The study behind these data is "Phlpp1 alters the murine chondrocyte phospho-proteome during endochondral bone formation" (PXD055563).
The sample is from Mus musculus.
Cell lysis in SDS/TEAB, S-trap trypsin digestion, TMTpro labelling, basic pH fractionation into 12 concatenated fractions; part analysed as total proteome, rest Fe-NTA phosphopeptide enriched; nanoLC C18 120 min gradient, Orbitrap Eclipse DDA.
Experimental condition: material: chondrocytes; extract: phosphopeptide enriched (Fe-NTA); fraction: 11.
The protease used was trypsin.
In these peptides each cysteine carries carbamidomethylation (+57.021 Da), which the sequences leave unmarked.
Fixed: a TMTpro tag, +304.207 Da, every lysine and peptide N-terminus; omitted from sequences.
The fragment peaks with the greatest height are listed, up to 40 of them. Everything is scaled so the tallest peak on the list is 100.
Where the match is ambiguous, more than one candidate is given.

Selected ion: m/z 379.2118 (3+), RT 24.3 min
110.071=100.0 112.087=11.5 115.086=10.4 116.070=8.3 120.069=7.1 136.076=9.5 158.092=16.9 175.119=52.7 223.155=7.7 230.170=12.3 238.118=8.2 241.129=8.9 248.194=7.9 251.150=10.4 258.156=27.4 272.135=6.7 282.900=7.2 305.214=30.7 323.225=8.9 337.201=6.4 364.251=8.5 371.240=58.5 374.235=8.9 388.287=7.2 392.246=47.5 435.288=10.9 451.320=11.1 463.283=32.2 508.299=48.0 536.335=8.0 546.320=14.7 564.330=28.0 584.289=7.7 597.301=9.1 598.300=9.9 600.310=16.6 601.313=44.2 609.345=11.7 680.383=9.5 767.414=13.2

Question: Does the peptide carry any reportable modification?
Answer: Yes. The peptide carries the following: oxidation on M6.

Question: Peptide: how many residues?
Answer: Length: 7 residues.

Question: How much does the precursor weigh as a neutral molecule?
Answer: Mass (neutral) 1134.614 Da, computed as (m/z − 1.00728) × 3.

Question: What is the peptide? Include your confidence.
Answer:
1. SATHLM[Oxidation]R	0.95

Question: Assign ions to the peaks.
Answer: {"110.071": "imm. H", "371.240": "y3-64", "175.119": "y1", "508.299": "y4-64", "392.246": "b1", "463.283": "b2", "305.214": "cleaved tag", "564.330": "b3", "258.156": "y2-64", "158.092": "y1-17", "546.320": "b3-18", "609.345": "y5-64", "112.087": "imm. R-17", "435.288": "a2", "251.150": "int HL", "680.383": "y6-64", "364.251": "a1", "536.335": "a3", "223.155": "int HL-28"}

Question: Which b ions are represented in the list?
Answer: b1, b2 and b3.

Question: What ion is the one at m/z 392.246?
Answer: That peak, m/z 392.246, is b1: the first residue (S), charge 1+.